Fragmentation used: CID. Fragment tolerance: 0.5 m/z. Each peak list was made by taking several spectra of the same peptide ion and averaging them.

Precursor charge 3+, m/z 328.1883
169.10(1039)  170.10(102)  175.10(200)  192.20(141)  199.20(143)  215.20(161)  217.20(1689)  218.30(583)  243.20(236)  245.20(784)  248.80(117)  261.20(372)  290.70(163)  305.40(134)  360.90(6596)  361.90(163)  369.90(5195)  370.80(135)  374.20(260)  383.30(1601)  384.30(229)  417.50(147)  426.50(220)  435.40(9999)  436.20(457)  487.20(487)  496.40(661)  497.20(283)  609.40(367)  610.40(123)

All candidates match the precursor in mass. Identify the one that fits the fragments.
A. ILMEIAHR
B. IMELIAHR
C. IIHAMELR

The peptide is IMELIAHR (B). Compare the matched b and y ions: 7 for A, 12 for B and 4 for C.

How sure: high
Interpreted peaks:
175.10	y1
217.20	a2
245.20	b2
360.90	y6-H2O++
369.90	y6++
374.20	b3
383.30	y3
384.30	y3 isotope
435.40	y7++
487.20	b4
496.40	y4
497.20	y4 isotope
609.40	y5
610.40	y5 isotope